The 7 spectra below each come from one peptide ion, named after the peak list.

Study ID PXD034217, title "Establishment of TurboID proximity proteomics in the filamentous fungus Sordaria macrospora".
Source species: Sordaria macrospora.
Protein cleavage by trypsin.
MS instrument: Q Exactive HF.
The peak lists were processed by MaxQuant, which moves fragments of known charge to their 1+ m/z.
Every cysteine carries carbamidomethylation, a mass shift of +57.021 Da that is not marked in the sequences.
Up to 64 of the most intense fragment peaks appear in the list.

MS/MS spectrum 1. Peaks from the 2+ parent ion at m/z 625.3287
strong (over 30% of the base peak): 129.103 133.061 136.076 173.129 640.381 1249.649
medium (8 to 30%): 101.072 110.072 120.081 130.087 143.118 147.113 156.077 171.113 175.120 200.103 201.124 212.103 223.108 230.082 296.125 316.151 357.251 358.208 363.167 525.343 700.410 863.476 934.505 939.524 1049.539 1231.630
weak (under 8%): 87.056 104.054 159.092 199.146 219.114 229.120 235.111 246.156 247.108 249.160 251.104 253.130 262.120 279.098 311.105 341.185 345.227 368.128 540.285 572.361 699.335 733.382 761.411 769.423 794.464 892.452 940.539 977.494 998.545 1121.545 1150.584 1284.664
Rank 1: KGMSLIMMPNK, 0.90
Modifications: none | Precursor error: +2.9 ppm | Matched intensity: 22% | Taxon: Sordaria macrospora
Marked peaks: 147.113 [y1], 358.208 [y3], 733.382 [y6], 1121.545 [y10], 761.411 [b7], 892.452 [b8], 129.103 [y1-H2O], 130.087 [y1-NH3], 341.185 [y3-NH3], 1249.649 [parent], 87.056 [imm(N)], 104.054 [imm(M)]

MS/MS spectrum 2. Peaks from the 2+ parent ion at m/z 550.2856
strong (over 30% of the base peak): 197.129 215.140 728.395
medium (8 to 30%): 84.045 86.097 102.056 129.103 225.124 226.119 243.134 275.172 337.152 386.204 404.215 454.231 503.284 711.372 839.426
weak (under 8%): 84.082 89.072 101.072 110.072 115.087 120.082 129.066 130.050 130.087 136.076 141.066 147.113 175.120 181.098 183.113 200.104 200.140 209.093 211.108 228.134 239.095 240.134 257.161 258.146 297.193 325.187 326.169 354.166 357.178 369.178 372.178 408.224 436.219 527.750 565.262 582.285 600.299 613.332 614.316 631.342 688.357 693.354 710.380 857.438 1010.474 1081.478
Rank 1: ELEPQVEQK, 0.99
Modifications: none | Precursor error: +0.9 ppm | Matched intensity: 78% | Taxon: Sordaria macrospora
Marked peaks: 147.113 [y1], 275.172 [y2], 404.215 [y3], 503.284 [y4], 631.342 [y5], 728.395 [y6], 857.438 [y7], 243.134 [b2], 372.178 [b3], 129.103 [y1-H2O], 130.087 [y1-NH3], 257.161 [y2-H2O], 258.146 [y2-NH3], 386.204 [y3-H2O], 613.332 [y5-H2O], 614.316 [y5-NH3], 710.380 [y6-H2O], 711.372 [y6-NH3], 839.426 [y7-H2O], 225.124 [b2-H2O], 354.166 [b3-H2O], 102.056 [a1], 215.140 [a2], 200.140 [internal QV-CO], 226.119 [internal PQ], 228.134 [internal QV], 325.187 [internal PQV], 357.178 [internal QVE], 454.231 [internal EPQV], 582.285 [internal PQVEQ], 84.045 [imm(E-H2O)], 84.082 [imm(K-NH3)], 86.097 [imm(L/I)], 101.072 [imm(Q)]

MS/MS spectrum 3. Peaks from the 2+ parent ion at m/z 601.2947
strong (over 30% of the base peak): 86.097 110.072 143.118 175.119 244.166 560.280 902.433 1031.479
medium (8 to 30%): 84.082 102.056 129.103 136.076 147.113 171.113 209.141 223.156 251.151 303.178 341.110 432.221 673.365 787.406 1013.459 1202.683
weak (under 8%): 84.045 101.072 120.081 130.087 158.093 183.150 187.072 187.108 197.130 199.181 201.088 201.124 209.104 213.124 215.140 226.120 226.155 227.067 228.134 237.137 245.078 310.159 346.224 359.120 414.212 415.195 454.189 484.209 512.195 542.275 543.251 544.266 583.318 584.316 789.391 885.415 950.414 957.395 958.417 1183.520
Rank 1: GIEDNLQEGAR, 0.99
Modifications: none | Precursor error: +1.1 ppm | Matched intensity: 63% | Taxon: Sordaria macrospora
Marked peaks: 175.119 [y1], 303.178 [y3], 432.221 [y4], 560.280 [y5], 673.365 [y6], 787.406 [y7], 902.433 [y8], 1031.479 [y9], 171.113 [b2], 158.093 [y1-NH3], 414.212 [y4-H2O], 415.195 [y4-NH3], 542.275 [y5-H2O], 543.251 [y5-NH3], 885.415 [y8-NH3], 1013.459 [y9-H2O], 512.195 [b5-NH3], 143.118 [a2], 187.072 [internal EG], 227.067 [internal ED-H2O], 228.134 [internal NL], 245.078 [internal ED], 341.110 [internal EDN-H2O], 359.120 [internal EDN], 84.045 [imm(E-H2O)], 86.097 [imm(L/I)], 101.072 [imm(Q)], 102.056 [imm(E)]

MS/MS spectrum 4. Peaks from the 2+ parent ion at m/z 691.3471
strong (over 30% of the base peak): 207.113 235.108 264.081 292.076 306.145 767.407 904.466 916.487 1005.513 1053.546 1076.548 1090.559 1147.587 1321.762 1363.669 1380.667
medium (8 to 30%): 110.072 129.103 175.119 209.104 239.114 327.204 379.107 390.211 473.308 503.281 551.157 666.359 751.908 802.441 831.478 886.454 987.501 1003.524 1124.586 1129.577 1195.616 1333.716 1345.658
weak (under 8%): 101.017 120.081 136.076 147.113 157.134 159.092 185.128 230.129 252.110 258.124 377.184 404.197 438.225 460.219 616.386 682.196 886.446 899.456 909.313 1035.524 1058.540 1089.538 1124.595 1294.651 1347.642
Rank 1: SFAATHTYLSQR, 0.99
Modifications: none | Precursor error: +0.7 ppm | Matched intensity: 40% | Taxon: Sordaria macrospora
Marked peaks: 175.119 [y1], 390.211 [y3], 666.359 [y5], 767.407 [y6], 904.466 [y7], 1005.513 [y8], 1076.548 [y9], 1147.587 [y10], 1294.651 [y11], 235.108 [b2], 306.145 [b3], 377.184 [b4], 886.454 [y7-H2O], 987.501 [y8-H2O], 1058.540 [y9-H2O], 1129.577 [y10-H2O], 460.219 [b5-H2O], 207.113 [a2], 110.072 [imm(H)], 120.081 [imm(F)], 136.076 [imm(Y)]

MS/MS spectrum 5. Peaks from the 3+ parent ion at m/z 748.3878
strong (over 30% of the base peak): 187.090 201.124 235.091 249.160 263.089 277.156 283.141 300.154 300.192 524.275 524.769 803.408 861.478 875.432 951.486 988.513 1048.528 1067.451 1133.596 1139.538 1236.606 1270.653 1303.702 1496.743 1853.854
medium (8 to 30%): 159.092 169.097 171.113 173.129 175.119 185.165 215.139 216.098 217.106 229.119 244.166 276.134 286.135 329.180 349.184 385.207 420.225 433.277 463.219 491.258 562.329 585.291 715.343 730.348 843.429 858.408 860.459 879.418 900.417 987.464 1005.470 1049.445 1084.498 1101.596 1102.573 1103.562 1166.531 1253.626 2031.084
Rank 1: AVEYLLNGIPANLQQQAASSR, 0.90
Modifications: none | Precursor error: -12.9 ppm | Matched intensity: 25% | Taxon: Sordaria macrospora
Marked peaks: 175.119 [y1], 349.184 [y3], 420.225 [y4], 491.258 [y5], 875.432 [y8], 988.513 [y9], 1102.573 [y10], 1270.653 [y12], 171.113 [b2], 300.154 [b3], 463.219 [b4], 860.459 [b8], 730.348 [y7-NH3], 858.408 [y8-NH3], 1253.626 [y12-NH3], 843.429 [b8-NH3], 283.141 [internal PAN]

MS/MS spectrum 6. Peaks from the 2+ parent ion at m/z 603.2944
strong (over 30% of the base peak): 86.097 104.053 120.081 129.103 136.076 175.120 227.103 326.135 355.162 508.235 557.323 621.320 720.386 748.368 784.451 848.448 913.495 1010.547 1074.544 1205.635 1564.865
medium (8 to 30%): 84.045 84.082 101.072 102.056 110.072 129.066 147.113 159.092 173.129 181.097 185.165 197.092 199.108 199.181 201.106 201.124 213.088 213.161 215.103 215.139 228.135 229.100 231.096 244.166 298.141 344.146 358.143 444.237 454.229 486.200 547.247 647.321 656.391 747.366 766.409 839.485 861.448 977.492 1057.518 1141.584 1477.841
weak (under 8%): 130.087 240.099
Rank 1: MPEQVLWM[+15.9949]R, 0.98
Modifications: oxidation on M8 | Precursor error: +0.8 ppm | Matched intensity: 51% | Taxon: Sordaria macrospora
Marked peaks: 175.120 [y1], 508.235 [y3], 621.320 [y4], 720.386 [y5], 848.448 [y6], 977.492 [y7], 1074.544 [y8], 229.100 [b2], 358.143 [b3], 486.200 [b4], 444.237 [y3-CH4SO], 557.323 [y4-CH4SO], 656.391 [y5-CH4SO], 784.451 [y6-CH4SO], 913.495 [y7-CH4SO], 1010.547 [y8-CH4SO], 1057.518 [y8-NH3], 201.106 [a2], 355.162 [internal PEQ], 454.229 [internal PEQV], 84.045 [imm(E-H2O)], 86.097 [imm(L/I)], 101.072 [imm(Q)], 102.056 [imm(E)], 104.053 [imm(M)], 159.092 [imm(W)]

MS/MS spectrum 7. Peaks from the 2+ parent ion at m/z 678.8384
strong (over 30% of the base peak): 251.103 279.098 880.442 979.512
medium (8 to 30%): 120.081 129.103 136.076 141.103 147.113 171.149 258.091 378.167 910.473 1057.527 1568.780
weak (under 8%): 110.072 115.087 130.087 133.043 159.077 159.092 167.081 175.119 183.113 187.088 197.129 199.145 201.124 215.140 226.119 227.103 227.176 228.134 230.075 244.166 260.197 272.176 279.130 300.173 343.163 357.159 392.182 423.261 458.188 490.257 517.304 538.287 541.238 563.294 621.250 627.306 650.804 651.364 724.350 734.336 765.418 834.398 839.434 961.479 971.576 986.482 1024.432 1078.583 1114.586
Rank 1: IWAYVYDEGLK, 0.90
Modifications: none | Precursor error: -10.2 ppm | Matched intensity: 16% | Taxon: Sordaria macrospora
Marked peaks: 147.113 [y1], 260.197 [y2], 724.350 [y6], 986.482 [y8], 1057.527 [y9], 300.173 [b2], 129.103 [y1-H2O], 130.087 [y1-NH3], 272.176 [a2], 136.076 [imm(Y)], 159.092 [imm(W)]